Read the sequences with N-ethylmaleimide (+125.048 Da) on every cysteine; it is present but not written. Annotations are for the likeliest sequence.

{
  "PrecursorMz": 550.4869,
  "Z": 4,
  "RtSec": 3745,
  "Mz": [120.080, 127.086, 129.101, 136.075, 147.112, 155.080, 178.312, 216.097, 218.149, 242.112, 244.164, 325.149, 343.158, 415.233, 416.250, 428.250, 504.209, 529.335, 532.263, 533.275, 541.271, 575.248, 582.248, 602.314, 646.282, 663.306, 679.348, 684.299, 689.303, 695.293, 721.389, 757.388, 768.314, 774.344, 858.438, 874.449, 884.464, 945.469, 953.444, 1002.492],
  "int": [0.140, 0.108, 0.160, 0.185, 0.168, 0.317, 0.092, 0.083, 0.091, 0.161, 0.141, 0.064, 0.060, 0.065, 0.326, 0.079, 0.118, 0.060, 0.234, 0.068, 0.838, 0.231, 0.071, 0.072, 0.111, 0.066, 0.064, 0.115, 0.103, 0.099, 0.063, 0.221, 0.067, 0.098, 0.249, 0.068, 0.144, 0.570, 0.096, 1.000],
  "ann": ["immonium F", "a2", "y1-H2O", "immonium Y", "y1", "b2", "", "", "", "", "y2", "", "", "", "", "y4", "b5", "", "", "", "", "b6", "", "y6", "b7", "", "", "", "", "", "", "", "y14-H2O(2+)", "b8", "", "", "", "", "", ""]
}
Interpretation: GPAYDAAQVDFGYMSSSPSPK, carrying an aluminium ion in place of three protons (+23.958 Da) at an undetermined site
How sure: uncertain
Measured neutral mass: 2197.918 Da

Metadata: Species in the dataset: Yarrowia lipolytica and Rhodotorula toruloides. Cleaved with trypsin. Tandem mass spectra were obtained by HCD.